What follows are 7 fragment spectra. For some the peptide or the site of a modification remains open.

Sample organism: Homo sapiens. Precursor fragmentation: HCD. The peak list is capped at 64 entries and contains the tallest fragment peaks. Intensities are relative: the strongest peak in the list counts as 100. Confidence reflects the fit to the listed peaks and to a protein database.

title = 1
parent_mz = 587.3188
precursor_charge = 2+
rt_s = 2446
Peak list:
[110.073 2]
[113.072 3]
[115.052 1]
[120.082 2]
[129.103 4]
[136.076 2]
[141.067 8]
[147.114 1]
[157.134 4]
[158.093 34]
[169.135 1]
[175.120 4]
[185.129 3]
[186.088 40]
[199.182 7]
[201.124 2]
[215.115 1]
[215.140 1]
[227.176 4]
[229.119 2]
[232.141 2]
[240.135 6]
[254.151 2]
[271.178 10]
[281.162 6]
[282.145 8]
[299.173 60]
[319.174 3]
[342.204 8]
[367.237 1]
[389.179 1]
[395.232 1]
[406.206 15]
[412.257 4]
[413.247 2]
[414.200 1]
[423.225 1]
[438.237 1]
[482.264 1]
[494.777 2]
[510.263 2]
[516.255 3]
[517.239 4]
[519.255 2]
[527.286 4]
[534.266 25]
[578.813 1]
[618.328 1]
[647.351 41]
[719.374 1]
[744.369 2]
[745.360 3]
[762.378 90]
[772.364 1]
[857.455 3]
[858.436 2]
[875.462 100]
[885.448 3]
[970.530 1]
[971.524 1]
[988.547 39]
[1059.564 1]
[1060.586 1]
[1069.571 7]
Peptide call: NALLDIQSSGR
Conf.: confident, 99%
Monoisotopic mass: 1172.6149 Da | Intensity explained: 90% | Order not fixed by the main ion series: N1-A2
Peak identities: y1 at 175.120, y2 at 232.141, y3 at 319.174, y4 at 406.206, y5 at 534.266, y6 at 647.351, y7 at 762.378, y8 at 875.462, y8 2+ at 438.237, y9 at 988.547, y9 2+ at 494.777, b2 at 186.088, b3 at 299.173, b4 at 412.257, b5 at 527.286, y2-NH3 at 215.115, y4-NH3 at 389.179, y5-H2O at 516.255, y5-NH3 at 517.239, y7-H2O at 744.369, y8-H2O at 857.455, y8-NH3 at 858.436, y9-H2O at 970.530, y9-NH3 at 971.524, b3-H2O at 281.162, b3-NH3 at 282.145, b4-NH3 at 395.232, b5-NH3 at 510.263, a2 at 158.093, a3 at 271.178, int AL-CO at 157.134, int AL at 185.129, int LL-CO at 199.182, int LD-CO at 201.124, int LL at 227.176, int LD at 229.119, int LLD at 342.204

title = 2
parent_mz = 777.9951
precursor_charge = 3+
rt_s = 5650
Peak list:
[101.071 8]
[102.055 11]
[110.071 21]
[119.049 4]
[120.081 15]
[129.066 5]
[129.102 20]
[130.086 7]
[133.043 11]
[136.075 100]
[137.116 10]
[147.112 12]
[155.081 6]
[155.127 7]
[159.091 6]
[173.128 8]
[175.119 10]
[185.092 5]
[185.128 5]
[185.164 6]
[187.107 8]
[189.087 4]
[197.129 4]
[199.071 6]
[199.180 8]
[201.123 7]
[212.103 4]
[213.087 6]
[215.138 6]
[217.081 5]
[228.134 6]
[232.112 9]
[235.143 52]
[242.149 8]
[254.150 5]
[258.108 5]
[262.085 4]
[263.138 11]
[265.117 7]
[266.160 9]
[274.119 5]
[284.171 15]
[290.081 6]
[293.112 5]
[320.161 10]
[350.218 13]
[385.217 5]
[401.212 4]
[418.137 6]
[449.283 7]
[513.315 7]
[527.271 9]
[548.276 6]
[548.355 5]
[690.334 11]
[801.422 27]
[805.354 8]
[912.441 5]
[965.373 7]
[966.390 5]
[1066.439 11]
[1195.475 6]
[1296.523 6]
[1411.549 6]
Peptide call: YVGALC(+57.02)EQDTETC(+57.02)DYGWHK
Conf.: confident, 99%
Monoisotopic mass: 2330.9572 Da | Intensity explained: 64% | Order not fixed by the main ion series: Y1-V2, A4-Q8, T12-C13, G16-W17
Peak identities: y1 at 147.112, y2 at 284.171, y4 at 527.271, y5 at 690.334, y6 at 805.354, y8 at 1066.439, y9 at 1195.475, y10 at 1296.523, y11 at 1411.549, b2 at 263.138, b3 at 320.161, y1-H2O at 129.102, y1-NH3 at 130.086, y2-H2O at 266.160, a2 at 235.143, int GA at 129.066, int AL at 185.128, int DT-CO at 189.087, int DT-H2O at 199.071, int DT at 217.081, int VGA at 228.134, int GAL at 242.149, int EQ at 258.108, int TC(+57.02) at 262.085, int LC(+57.02) at 274.119, int C(+57.02)E at 290.081, int C(+57.02)EQ at 418.137, immonium Q at 101.071, immonium E at 102.055, immonium H at 110.071, immonium C(cam) at 133.043, immonium Y at 136.075, immonium W at 159.091

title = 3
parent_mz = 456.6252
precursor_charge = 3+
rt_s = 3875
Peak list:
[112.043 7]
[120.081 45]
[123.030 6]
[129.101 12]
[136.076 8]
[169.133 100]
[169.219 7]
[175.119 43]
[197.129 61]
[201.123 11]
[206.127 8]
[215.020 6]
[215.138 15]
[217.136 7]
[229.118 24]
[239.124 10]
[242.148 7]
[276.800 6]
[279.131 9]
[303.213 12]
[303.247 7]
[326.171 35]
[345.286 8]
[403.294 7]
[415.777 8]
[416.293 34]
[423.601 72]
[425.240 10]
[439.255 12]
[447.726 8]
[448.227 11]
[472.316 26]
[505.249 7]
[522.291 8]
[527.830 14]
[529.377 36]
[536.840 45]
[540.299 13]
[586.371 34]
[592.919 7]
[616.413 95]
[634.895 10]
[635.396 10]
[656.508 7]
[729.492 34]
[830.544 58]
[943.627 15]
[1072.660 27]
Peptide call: VPVEITISLLKR
Conf.: confident, 99%
Monoisotopic mass: 1366.8548 Da | Intensity explained: 80% | Order not fixed by the main ion series: none
Peak identities: y1 at 175.119, y2 at 303.213, y3 at 416.293, y4 at 529.377, y5 at 616.413, y6 at 729.492, y7 at 830.544, y7 2+ at 415.777, y8 at 943.627, y8 2+ at 472.316, y9 at 1072.660, y9 2+ at 536.840, y10 2+ at 586.371, y11 2+ at 634.895, y11 3+ at 423.601, b2 at 197.129, b4 at 425.240, y9-H2O 2+ at 527.830, a2 at 169.133, int IS at 201.123, int IT at 215.138, int VE at 229.118, int PVE at 326.171, int PVEI at 439.255, int PVEIT at 540.299, y11 2+ iso1 at 635.396

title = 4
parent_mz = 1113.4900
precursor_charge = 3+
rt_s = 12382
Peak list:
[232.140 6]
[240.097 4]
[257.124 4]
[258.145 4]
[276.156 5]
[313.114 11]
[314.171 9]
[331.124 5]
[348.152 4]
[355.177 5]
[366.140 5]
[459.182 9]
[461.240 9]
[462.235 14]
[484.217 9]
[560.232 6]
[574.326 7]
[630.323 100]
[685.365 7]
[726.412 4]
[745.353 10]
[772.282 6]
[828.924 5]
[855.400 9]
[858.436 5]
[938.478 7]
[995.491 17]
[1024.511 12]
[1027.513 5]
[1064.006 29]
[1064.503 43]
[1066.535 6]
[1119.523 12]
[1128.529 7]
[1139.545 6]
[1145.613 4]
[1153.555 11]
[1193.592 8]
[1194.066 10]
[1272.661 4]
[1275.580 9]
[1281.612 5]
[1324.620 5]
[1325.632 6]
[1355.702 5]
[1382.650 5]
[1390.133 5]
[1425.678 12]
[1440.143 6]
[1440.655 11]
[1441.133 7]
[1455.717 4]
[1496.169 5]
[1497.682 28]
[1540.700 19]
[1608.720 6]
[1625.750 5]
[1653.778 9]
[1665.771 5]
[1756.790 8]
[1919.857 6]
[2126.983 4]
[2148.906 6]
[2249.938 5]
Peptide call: DSQQTNDYMQ(+0.98)PEEDWDRDLLLDPAWEK
Conf.: fairly confident, 95%
Monoisotopic mass: 3337.4357 Da | Intensity explained: 47% | Order not fixed by the main ion series: D1-Q3, N6-D7, Y8-M9, P11-D14, W15-L20, P23-A24, E26-K27
Peak identities: y2 at 276.156, y3 at 462.235, y5 at 630.323, y6 at 745.353, y7 at 858.436, y13 2+ at 828.924, y17 2+ at 1064.006, y18 2+ at 1128.529, y20 2+ at 1275.580, b3 at 331.124, b4 at 459.182, b5 at 560.232, y2-H2O at 258.145, y18-H2O 2+ at 1119.523, b3-H2O at 313.114, b7-NH3 at 772.282, int QQ at 257.124, int PAW at 355.177, int PAWE at 484.217, y17 2+ iso1 at 1064.503

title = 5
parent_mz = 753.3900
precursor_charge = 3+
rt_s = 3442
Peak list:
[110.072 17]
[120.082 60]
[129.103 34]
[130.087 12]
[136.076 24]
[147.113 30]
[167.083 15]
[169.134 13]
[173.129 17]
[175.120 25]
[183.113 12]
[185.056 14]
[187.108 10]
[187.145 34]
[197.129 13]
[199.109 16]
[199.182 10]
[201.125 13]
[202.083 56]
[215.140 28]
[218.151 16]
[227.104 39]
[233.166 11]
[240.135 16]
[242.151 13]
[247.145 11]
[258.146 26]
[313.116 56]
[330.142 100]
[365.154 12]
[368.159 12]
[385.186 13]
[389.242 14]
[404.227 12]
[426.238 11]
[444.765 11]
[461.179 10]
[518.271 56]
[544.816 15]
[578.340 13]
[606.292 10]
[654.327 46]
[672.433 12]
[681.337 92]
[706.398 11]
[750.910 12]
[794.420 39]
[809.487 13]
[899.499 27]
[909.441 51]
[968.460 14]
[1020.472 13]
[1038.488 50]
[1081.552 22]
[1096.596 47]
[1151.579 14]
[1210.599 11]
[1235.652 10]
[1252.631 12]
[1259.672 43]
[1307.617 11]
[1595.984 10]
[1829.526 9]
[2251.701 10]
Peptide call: KNVVHQLSVTLEDLYNGATR via the M+1 peak
Conf.: leaning, 80%
Close rivals: KNVVHQ(+0.98)LSVTLEDLYNGATR [doubtful, 5%]
A deamidated peptide is hard to tell from a heavier isotope of the unmodified one.
Peak identities (top candidate): y1 at 175.120, y4 at 404.227, y5 at 518.271, y6 at 681.337, y7 at 794.420, y8 at 909.441, y9 at 1038.488, y10 at 1151.579, y11 at 1252.631, b5 at 578.340, b6 at 706.398, y9-H2O at 1020.472, b8-H2O 2+ at 444.765, b10-H2O 2+ at 544.816, immonium H at 110.072, immonium Y at 136.076
Probable co-eluting peptide: SNQMPSLGALYSAEHGLLLEK/3 at m/z 753.39, with y1 at 147.113, b2 at 202.083, b3 at 330.142, y3 at 389.242, y6 at 672.433, y7 at 809.487, y11 at 1259.672

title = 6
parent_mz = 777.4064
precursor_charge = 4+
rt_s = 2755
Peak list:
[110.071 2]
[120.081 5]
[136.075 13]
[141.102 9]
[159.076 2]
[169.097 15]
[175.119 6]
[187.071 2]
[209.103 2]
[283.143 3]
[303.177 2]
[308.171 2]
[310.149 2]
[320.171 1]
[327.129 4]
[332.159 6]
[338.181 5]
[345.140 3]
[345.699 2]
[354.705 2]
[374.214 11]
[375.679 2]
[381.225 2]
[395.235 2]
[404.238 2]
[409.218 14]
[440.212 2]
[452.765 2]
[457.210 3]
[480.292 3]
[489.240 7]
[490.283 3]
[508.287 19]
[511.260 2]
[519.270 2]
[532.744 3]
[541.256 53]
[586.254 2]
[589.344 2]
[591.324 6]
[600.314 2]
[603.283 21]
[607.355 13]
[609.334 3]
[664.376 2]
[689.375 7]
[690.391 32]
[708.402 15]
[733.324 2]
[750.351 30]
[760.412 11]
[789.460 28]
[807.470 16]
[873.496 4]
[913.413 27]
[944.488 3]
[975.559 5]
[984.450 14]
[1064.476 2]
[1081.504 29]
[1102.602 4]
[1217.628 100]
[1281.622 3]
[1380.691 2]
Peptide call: KETAEAYLGKKVTHAVVTVPAYFNDAQR
Conf.: fairly confident, 90%
Monoisotopic mass: 3105.6247 Da | Intensity explained: 52% | Order not fixed by the main ion series: K1-K11, V12-V16, T18-V19
Peak identities: y1 at 175.119, y2 at 303.177, y3 at 374.214, y4 at 489.240, y5 at 603.283, y6 at 750.351, y6 2+ at 375.679, y7 at 913.413, y7 2+ at 457.210, y8 at 984.450, y9 at 1081.504, y9 2+ at 541.256, y11 at 1281.622, y12 at 1380.691, y17 2+ at 944.488, b20 3+ at 708.402, y5-NH3 at 586.254, y6-NH3 at 733.324, y9-NH3 at 1064.476, y9-NH3 2+ at 532.744, int PA-CO at 141.102, int DA-CO at 159.076, int PA at 169.097, int DA at 187.071, int HA at 209.103, int HAV at 308.171, int THA at 310.149, int VTH-H2O at 320.171, int PAY at 332.159, int VTH at 338.181, int VTHA at 409.218, immonium H at 110.071, immonium F at 120.081, immonium Y at 136.075

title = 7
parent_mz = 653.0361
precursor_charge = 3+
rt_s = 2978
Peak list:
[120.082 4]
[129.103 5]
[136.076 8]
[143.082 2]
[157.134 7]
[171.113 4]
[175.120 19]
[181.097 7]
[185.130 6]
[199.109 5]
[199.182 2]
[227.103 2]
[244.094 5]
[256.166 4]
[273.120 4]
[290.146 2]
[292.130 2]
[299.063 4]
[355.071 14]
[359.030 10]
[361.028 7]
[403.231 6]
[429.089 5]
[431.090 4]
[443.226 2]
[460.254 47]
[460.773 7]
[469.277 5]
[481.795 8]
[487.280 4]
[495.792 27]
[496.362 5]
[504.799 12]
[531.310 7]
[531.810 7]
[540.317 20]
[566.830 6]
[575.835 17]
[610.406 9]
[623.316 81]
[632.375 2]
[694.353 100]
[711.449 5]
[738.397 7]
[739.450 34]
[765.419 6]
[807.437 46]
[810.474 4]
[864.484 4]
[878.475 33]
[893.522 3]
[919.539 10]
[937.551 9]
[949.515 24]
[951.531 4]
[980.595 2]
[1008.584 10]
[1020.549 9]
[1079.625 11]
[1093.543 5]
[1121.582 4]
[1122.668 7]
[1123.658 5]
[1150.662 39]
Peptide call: LRIINEPTAAAIAYGLDR
Conf.: confident, 99%
Monoisotopic mass: 1956.0793 Da | Intensity explained: 85% | Order not fixed by the main ion series: L1-I4, P7-T8
Peak identities: y1 at 175.120, y2 at 290.146, y3 at 403.231, y4 at 460.254, y5 at 623.316, y6 at 694.353, y7 at 807.437, y8 at 878.475, y9 at 949.515, y10 at 1020.549, b4 at 496.362, b5 at 610.406, b6 at 739.450, b8 at 937.551, b8 2+ at 469.277, b9 at 1008.584, b9 2+ at 504.799, b10 at 1079.625, b10 2+ at 540.317, b11 at 1150.662, b11 2+ at 575.835, b12 2+ at 632.375, y2-NH3 at 273.120, y4-NH3 at 443.226, b8-H2O at 919.539, b9-H2O 2+ at 495.792, b10-H2O 2+ at 531.310, b11-H2O 2+ at 566.830, a6 at 711.449, a9 at 980.595, a11 at 1122.668, int AA at 143.082, int AI-CO at 157.134, int GL at 171.113, int PT-H2O at 181.097, int AI at 185.130, int PT at 199.109, int EP at 227.103, int NE at 244.094, int AAI at 256.166, int AYG at 292.130, immonium Y at 136.076, b10-H2O 2+ iso1 at 531.810